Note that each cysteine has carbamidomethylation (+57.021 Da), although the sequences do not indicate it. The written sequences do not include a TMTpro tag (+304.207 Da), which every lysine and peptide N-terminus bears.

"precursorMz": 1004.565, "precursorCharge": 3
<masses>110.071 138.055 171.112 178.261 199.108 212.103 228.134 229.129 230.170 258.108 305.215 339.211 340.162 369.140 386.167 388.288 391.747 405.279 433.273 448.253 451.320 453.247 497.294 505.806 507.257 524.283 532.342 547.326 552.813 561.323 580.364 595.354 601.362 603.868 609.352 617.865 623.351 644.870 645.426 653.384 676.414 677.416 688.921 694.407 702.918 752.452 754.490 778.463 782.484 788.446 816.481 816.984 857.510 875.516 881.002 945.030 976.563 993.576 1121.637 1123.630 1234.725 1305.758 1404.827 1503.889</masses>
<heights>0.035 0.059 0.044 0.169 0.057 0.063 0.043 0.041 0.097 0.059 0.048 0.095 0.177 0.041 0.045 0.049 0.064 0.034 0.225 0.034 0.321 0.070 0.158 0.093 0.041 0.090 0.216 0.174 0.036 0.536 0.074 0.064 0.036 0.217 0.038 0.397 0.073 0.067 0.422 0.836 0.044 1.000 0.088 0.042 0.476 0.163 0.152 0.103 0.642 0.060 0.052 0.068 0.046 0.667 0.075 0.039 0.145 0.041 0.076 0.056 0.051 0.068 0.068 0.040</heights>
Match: QVIHPNQIAVVQEQFTPTPEK
Est. probability: 0.99
Not ruled out: n/a
PTMs: only the fixed ones
Chemical formula: C124[13C]14H221N31[15N]4O39
Calculated monoisotopic mass: 3010.6737 Da
Share of listed intensity explained: 87%
Cleavages seen: 19 of 20
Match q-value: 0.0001
Source protein: Citramalyl-CoA lyase, mitochondrial (Clybl, Q8R4N0)
Location: 268-288
Species: Mus musculus
Observed mass: 3010.673 Da
Order taken from the database: P5-N6
Annotated peaks: 451.320 -> y1 | 580.364 -> y2 | 677.416 -> y3 | 339.211 -> y3++ | 778.463 -> y4 | 875.516 -> y5 | 976.563 -> y6 | 1123.630 -> y7 | 433.273 -> b1 | 532.342 -> b2 | 645.426 -> b3 | 782.484 -> b4 | 391.747 -> b4++ | 993.576 -> b6 | 497.294 -> b6++ | 1121.637 -> b7 | 561.323 -> b7++ | 1234.725 -> b8 | 617.865 -> b8++ | 1305.758 -> b9 | 653.384 -> b9++ | 1404.827 -> b10 | 702.918 -> b10++ | 1503.889 -> b11 | 752.452 -> b11++ | 816.481 -> b12++ | 881.002 -> b13++ | 945.030 -> b14++ | 857.510 -> y5-H2O | 552.813 -> b7-NH3++ | 609.352 -> b8-NH3++ | 644.870 -> b9-NH3++ | 694.407 -> b10-NH3++ | 405.279 -> a1 | 754.490 -> a4 | 171.112 -> internal-AV | 199.108 -> internal-TP | 212.103 -> internal-PN | 228.134 -> internal-VQ | 258.108 -> internal-QE | 340.162 -> internal-PNQ | 386.167 -> internal-QEQ | 453.247 -> internal-PNQI | 524.283 -> internal-PNQIA | 623.351 -> internal-PNQIAV | 110.071 -> immonium H | 305.215 -> intact tag | 816.984 -> b12++ isotope

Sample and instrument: Source organism: Mus musculus. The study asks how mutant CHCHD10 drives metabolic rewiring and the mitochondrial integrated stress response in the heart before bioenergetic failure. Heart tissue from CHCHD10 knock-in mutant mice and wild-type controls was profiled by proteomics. Sample conditions: material: heart. The sample was digested using trypsin. Instrument and fragmentation method: Orbitrap Fusion Lumos, HCD.